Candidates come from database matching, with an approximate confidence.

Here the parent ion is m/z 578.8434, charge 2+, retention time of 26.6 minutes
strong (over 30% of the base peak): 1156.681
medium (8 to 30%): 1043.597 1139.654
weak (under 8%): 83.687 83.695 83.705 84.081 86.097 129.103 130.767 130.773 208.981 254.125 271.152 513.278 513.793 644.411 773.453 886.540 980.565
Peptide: NRIEKREVL
Reliability: fairly confident
Alternative assignments: nothing close
Intensity explained: 76%
Bond coverage: 3 of 8
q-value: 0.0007
From protein: RNA polymerase-associated protein RTF1 homolog (RTF1, Q92541)
Residues: 210-218
Stretches of unproven order: N1-R2, K5-L9
Peaks accounted for: 644.411 y5, 773.453 y6, 886.540 y7, 271.152 b2, 513.278 b4, 254.125 b2-NH3, 1156.681 parent, 84.081 imm(K-NH3), 86.097 imm(L/I)

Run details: The sample derives from Homo sapiens. The sample: material: leukemic blasts; clinical group: acute myeloid leukemia; extract: MHC class I peptides. Protease digestion: not performed. Data acquired on Q Exactive HF.